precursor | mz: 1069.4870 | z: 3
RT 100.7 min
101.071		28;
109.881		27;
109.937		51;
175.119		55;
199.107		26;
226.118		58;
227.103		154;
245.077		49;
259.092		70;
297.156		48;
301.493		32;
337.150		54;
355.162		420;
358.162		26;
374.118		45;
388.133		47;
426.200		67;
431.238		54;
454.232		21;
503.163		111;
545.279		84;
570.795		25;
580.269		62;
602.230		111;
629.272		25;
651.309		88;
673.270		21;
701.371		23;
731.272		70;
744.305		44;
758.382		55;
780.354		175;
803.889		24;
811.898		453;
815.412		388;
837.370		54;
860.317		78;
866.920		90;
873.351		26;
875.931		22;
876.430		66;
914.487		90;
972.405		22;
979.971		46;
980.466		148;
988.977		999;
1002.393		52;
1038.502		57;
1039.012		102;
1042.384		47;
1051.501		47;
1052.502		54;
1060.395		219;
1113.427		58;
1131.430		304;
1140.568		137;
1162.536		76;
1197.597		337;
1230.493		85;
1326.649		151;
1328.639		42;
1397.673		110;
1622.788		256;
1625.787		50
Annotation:
| m/z | ion |
|---|---|
| 175.119 | y1 +R |
| 431.238 | y4 +GAQ |
| 545.279 | y5 +N |
| 701.371 | y7 +GV |
| 758.382 | y8 +G |
| 815.412 | y9 +G |
| 914.487 | y10 +V |
| 1140.568 | y12 +PE |
| 570.795 | y12 2+ |
| 1197.597 | y13 +G |
| 1326.649 | y14 +E |
| 1397.673 | y15 +A |
| 1622.788 | y17 +PQ |
| 811.898 | y17 2+ |
| 875.931 | y18 2+ +Q |
| 988.977 | y20 2+ +PE |
| 1038.502 | y21 2+ +V |
| 245.077 | b2 +DE |
| 374.118 | b3 +E |
| 503.163 | b4 +E |
| 602.230 | b5 +V |
| 731.272 | b6 +E |
| 860.317 | b7 +E |
| 1060.395 | b9 +EA |
| 1131.430 | b10 +A |
| 1230.493 | b11 +V |
| 866.920 | y18-H2O 2+ |
| 979.971 | y20-H2O 2+ |
| 980.466 | y20-NH3 2+ |
| 1042.384 | b9-H2O |
| 1113.427 | b10-H2O |
| 199.107 | internal PE-CO |
| 226.118 | internal QP |
| 227.103 | internal PE |
| 259.092 | internal EE |
| 297.156 | internal PQA |
| 337.150 | internal PEQ-H2O |
| 355.162 | internal PEQ |
| 358.162 | internal EEV |
| 388.133 | internal EEE |
| 426.200 | internal PQAE |
| 454.232 | internal VPEQ |
| 580.269 | internal PEQPQ |
| 651.309 | internal PEQPQA |
| 101.071 | immonium Q |
| 1039.012 | y21 2+ M+1 |
ID: DEEEVEEEAAVPEQPQAEGPEVGGGVNGAQR (99%)
PTMs: none
Formula: C131H204N38O56
Monoisotopic mass: 3205.4283 Da
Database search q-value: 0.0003
Protein match: Nuclear calmodulin-binding protein (URP, Q9YHD2)
Protein's organism: Gallus gallus
Order taken from the database: D1-E2, E8-A9, P12-E13, P15-Q16, P20-E21, G25-V26, G28-Q30

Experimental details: Protein cleavage by trypsin. Spectra from Q Exactive, fragmentation method HCD.